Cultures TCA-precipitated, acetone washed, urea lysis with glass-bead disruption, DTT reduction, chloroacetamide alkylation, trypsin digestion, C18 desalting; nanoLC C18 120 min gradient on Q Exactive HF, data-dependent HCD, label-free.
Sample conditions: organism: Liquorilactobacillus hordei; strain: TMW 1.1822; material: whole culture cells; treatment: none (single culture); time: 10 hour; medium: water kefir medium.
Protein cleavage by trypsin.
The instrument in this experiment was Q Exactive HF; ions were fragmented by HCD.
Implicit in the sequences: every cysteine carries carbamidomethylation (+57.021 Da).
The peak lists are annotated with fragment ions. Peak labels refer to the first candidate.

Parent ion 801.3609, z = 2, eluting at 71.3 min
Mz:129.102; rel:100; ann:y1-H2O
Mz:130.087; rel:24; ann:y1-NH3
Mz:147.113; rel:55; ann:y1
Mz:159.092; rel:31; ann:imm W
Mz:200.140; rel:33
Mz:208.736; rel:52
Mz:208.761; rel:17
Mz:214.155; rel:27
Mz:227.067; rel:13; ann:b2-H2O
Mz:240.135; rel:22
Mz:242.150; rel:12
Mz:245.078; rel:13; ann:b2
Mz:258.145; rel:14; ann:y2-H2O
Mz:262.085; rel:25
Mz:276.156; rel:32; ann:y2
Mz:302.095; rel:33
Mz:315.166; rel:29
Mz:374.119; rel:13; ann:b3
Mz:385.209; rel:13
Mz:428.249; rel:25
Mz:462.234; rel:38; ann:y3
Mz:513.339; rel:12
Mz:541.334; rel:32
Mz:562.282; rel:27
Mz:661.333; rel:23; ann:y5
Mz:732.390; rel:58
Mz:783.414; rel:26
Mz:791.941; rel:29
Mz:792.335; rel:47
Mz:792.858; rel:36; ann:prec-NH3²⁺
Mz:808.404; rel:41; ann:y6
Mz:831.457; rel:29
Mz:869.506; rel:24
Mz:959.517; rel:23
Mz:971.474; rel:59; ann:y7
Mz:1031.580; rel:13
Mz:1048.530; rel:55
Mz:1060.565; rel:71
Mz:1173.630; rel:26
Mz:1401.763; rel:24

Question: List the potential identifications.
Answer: EDEEKYFAQWEK
Confidence in the match: 0.99
Further peaks fit a co-eluting peptide: AKDLLTQVGLADQTK (2+), giving b2 200.140, b3 315.166, b4 428.249, b5 541.334, y5 562.282, y7 732.390, y8 831.457, b8 869.506, y9 959.517, y10 1060.565, y13 1401.763